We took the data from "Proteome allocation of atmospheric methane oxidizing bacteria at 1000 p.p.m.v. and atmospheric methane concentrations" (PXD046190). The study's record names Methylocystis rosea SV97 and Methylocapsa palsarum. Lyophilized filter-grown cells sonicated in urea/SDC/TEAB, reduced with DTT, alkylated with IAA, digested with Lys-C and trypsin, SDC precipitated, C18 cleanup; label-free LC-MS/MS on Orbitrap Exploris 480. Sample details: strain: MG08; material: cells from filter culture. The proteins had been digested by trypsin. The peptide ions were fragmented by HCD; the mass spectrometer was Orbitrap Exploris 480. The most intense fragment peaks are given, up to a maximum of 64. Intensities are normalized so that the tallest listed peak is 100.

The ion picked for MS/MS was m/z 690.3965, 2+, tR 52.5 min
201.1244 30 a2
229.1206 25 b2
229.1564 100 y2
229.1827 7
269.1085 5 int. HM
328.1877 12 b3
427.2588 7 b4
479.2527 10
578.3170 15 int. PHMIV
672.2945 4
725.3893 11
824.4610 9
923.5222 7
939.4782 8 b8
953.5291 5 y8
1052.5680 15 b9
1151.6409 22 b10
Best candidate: DIVVFPHMIVPL
Confidence: 99%
Lower-ranked matches: none
Elemental formula: C67H106N14O15S | Calculated monoisotopic mass: 1378.7683 Da | Bond coverage: 6 of 11 | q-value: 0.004 | Observed mass: 1378.778 Da | Termini: one end was not made by the enzyme | Order taken from the database: D1-I2, F5-M8, P11-L12